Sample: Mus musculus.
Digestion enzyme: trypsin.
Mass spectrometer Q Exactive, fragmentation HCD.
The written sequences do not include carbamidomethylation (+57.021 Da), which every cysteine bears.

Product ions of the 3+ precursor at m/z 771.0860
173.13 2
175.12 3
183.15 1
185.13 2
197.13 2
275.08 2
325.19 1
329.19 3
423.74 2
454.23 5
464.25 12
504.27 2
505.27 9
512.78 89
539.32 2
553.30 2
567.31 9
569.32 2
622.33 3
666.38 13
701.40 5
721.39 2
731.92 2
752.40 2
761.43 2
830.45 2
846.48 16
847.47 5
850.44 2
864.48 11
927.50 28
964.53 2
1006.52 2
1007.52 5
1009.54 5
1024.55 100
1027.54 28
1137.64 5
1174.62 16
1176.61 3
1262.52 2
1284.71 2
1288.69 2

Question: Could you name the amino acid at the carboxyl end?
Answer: Arginine, i.e. R.

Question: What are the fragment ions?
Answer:
y1: 175.12
y5: 701.40
y6: 830.45
y7: 927.50
y7(2+): 464.25
y8: 1024.55
y8(2+): 512.78
y9: 1137.64
y9(2+): 569.32
y10: 1284.71
b2: 197.13
b6: 553.30
b7: 666.38
b9: 864.48
b10: 1027.54
b11: 1174.62
y8-NH3: 1007.52
y8-NH3(2+): 504.27
b9-H2O: 846.48
b10-H2O: 1009.54
internal PLGG: 325.19
internal PLGGE: 454.23
internal PLGGEL: 567.31

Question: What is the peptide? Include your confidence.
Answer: VPLGGELPTYFLPPENK(+114.04)GLR
Certainty: 99%

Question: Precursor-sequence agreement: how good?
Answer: theoretical_mz=771.0863; error=-0.5 ppm.

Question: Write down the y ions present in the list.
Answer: y1, y5, y6, y7, y8, y9 and y10.

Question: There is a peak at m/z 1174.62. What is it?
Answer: m/z 1174.62 represents b11, namely the first 11 residues (VPLGGELPTYF), charge 1+.